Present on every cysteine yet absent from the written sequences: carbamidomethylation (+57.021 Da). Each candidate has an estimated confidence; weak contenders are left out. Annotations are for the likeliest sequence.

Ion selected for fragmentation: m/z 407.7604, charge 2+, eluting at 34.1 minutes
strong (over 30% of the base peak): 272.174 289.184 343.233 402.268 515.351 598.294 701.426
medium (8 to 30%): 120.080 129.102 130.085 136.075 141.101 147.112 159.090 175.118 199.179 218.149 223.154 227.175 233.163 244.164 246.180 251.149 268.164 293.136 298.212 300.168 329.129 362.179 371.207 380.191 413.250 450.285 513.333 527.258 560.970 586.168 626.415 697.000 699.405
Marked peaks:
y1 147.112
y2 218.149
y3 289.184
y4 402.268
y5 515.351
y6 701.426
b2 300.168
b3 413.250
y1-18 129.102
y1-17 130.085
a2 272.174
int. IL-28 199.179
int. IL 227.175
int. ILA 298.212
imm(W) 159.090
Sequence: IWILAAK (confidence 0.99)
Molecular formula: C41H67N9O8; Theoretical neutral mass: 813.5113 Da; Intensity explained: 50%; Bonds covered: 6 of 6; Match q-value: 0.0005; Protein match: Suppressor of forked domain-containing protein (PPAR00522_LOCUS19094, A0A7S0VI35); Location: 432-438; Order not shown by the fragments: none

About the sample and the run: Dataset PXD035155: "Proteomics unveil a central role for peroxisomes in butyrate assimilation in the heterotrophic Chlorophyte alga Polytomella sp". The sample under study is from Polytomella sp. SAG 198.80. The sample: strain: SAG 198.80; material: cells; medium: HAP medium with acetate (1 gC/L); time: exponential growth phase. Digest: trypsin. Source instrument: Q Exactive HF.